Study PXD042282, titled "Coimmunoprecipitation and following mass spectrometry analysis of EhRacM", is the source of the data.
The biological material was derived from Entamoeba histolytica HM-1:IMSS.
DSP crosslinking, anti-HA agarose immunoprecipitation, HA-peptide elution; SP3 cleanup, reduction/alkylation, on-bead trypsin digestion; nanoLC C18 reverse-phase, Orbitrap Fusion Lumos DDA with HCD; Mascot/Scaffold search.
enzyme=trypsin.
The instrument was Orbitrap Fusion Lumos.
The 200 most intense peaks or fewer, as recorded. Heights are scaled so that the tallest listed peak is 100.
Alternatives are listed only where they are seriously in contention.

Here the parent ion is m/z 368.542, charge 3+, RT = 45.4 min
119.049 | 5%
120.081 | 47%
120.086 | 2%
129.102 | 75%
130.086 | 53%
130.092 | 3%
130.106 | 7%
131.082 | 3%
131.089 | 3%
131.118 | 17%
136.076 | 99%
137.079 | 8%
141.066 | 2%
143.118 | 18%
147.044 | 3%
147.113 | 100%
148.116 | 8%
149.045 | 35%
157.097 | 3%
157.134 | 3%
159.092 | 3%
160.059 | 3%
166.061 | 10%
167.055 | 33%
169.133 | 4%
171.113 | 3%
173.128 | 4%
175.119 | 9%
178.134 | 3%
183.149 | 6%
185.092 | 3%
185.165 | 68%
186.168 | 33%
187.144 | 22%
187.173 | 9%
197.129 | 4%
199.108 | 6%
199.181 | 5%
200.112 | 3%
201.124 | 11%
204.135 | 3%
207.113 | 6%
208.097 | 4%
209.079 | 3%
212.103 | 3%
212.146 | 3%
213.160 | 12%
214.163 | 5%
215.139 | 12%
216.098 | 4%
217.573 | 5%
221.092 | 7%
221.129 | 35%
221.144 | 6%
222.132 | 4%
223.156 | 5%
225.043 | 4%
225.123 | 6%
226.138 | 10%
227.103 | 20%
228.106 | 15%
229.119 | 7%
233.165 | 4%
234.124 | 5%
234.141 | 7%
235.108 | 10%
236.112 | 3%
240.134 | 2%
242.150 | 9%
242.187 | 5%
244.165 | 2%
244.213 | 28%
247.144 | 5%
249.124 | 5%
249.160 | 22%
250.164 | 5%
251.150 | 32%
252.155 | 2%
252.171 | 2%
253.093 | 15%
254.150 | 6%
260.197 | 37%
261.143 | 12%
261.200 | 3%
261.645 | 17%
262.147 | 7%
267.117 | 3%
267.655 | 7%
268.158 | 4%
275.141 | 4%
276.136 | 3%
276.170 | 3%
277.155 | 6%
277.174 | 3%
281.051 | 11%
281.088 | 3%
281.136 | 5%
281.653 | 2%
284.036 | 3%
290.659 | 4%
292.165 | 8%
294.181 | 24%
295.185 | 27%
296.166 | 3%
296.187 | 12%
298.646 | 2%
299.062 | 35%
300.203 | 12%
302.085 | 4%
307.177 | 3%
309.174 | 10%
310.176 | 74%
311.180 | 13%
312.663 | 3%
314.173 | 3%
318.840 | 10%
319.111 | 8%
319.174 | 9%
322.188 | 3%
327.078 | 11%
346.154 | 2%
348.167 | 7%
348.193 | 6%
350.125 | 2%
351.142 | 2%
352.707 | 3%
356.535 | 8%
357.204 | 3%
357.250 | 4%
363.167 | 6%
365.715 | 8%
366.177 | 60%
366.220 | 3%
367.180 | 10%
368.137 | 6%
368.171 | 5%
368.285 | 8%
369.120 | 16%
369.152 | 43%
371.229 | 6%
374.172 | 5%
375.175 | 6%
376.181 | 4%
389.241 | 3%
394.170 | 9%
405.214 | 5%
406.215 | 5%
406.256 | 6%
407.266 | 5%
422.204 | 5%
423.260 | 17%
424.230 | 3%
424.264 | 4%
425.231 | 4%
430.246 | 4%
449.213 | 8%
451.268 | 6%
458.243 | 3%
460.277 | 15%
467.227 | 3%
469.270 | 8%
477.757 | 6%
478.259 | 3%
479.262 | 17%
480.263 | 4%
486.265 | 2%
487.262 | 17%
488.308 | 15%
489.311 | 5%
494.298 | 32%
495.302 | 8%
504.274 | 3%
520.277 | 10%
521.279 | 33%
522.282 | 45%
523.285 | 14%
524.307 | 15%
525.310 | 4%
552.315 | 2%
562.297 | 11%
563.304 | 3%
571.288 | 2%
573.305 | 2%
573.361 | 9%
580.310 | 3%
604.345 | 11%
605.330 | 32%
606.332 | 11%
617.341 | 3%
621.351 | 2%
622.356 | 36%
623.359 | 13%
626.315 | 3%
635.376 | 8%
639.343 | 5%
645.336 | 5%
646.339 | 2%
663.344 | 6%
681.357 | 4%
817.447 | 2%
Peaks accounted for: 147.11 y(1) +K, 310.18 y(2) +Y, 423.26 y(3) +I, 524.31 y(4) +T, 251.15 b(2) +LH, 366.18 b(3) +D, 479.26 b(4) +L, 240.13 b(4)^2, 580.31 b(5) +T, 290.66 b(5)^2, 681.36 b(6) +T, 129.10 y(1)-H2O, 130.09 y(1)-NH3, 292.17 y(2)-H2O, 348.17 b(3)-H2O, 562.30 b(5)-H2O, 281.65 b(5)-H2O^2, 663.34 b(6)-H2O, 223.16 a(2), 451.27 a(4), 552.32 a(5), 467.23 int. HDLT, 136.08 Imm-Y, 130.11 y(1)-H2O M+1, 137.08 Imm-Y M+1, 148.12 y(1) M+1, 252.16 b(2) M+1, 311.18 y(2) M+1, 367.18 b(3) M+1, 424.26 y(3) M+1, 480.26 b(4) M+1, 525.31 y(4) M+1, 563.30 b(5)-H2O M+1
Call: LHDLTTIYK (0.99)
Modified residues: none
Chemical formula: C51H82N12O15
Monoisotopic mass: 1102.6023 Da
Matched intensity: 30%
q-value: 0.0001
From protein: Protein kinase, putative (EHI_103810, C4LVM3)
Residues: 282-290
Order taken from the database: L1-H2